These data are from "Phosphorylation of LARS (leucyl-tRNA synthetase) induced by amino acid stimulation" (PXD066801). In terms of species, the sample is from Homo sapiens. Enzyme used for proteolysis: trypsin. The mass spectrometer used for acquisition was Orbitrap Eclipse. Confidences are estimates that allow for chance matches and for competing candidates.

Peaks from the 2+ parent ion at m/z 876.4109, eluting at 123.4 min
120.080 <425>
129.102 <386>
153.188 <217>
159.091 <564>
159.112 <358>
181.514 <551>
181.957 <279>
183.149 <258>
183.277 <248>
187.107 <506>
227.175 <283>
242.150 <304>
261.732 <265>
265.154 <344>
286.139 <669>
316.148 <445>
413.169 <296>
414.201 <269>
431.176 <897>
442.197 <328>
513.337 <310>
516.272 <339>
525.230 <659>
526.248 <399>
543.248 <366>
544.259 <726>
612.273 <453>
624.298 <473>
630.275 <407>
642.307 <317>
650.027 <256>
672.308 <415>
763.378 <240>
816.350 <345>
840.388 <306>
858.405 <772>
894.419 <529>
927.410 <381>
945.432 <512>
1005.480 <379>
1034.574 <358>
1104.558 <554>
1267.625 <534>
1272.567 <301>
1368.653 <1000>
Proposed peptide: SVEDLQWSPTENTVF
Match confidence: confident, 99%
PTMs: none | Precursor mass error: +1.3 ppm | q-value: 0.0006 | Protein's organism: Homo sapiens | Precursor neutral mass: 1750.807 Da | Peptide ends: one end was not made by the enzyme
Assigned peaks:
  431.176 b(4)
  858.405 b(7)
  544.259 b(5)
  286.139 internal-SPT
  159.091 imm W
  894.419 y(8)
  945.432 b(8)
  187.107 b(2)
  316.148 b(3)
  120.080 imm F
  672.308 b(6)
  526.248 b(5)-18
  927.410 b(8)-18
  159.112 a(2)
  265.154 y(2)
  642.307 internal-PTENTV
  840.388 b(7)-18
  242.150 internal-LQ
  1272.567 b(11)
  413.169 b(4)-18